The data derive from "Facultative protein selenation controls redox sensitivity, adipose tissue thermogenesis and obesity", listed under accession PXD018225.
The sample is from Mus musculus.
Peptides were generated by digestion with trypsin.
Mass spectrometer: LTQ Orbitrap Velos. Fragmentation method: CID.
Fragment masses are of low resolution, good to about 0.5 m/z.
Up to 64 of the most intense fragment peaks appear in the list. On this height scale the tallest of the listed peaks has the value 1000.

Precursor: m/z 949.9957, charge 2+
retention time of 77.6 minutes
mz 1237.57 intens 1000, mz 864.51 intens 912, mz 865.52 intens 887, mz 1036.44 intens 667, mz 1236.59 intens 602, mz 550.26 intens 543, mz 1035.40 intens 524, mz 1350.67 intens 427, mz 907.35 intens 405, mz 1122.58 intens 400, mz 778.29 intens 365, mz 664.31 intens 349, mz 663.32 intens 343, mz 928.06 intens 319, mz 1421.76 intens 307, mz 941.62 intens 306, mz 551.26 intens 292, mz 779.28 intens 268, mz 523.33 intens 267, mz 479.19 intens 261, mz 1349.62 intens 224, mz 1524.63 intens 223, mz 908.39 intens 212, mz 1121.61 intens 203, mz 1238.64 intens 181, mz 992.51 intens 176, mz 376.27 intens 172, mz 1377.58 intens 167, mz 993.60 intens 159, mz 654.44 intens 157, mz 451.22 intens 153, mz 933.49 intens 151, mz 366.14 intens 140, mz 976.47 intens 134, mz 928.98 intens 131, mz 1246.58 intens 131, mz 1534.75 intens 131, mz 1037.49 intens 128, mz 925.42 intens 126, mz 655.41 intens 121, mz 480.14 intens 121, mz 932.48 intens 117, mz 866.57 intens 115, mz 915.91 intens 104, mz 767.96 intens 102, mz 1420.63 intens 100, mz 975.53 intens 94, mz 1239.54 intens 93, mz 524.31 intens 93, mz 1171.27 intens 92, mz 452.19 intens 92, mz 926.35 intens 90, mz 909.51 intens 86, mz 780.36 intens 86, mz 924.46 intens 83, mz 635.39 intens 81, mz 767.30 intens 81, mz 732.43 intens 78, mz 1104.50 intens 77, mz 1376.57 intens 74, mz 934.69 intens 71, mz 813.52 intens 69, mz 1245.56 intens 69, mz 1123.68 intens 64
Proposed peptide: C[Nethylmaleimide]HLAIDEQPLMFK[TMT6plex] (0.99)
Elemental formula: C83[13C]4H136N19[15N]O23S2
Theoretical neutral mass: 1897.9633 Da
Precursor mass error: +7.1 ppm
Matched intensity: 42%
Backbone bonds with an ion: 10 of 12
Organism: Mus musculus
Order not fixed by the main ion series: C1-H2, P9-L10
Annotation:
* 376.27 = y1 +K[TMT6plex]
* 523.33 = y2 +F
* 654.44 = y3 +M
* 864.51 = y5 +PL
* 992.51 = y6 +Q
* 1121.61 = y7 +E
* 1236.59 = y8 +D
* 1349.62 = y9 +I
* 1420.63 = y10 +A
* 366.14 = b2 +C[Nethylmaleimide]H
* 479.19 = b3 +L
* 550.26 = b4 +A
* 663.32 = b5 +I
* 778.29 = b6 +D
* 907.35 = b7 +E
* 1035.40 = b8 +Q
* 1245.56 = b10 +PL
* 1376.57 = b11 +M
* 975.53 = y6-NH3
* 451.22 = a3
* 635.39 = a5
* 524.31 = y2 iso1
* 908.39 = b7 iso1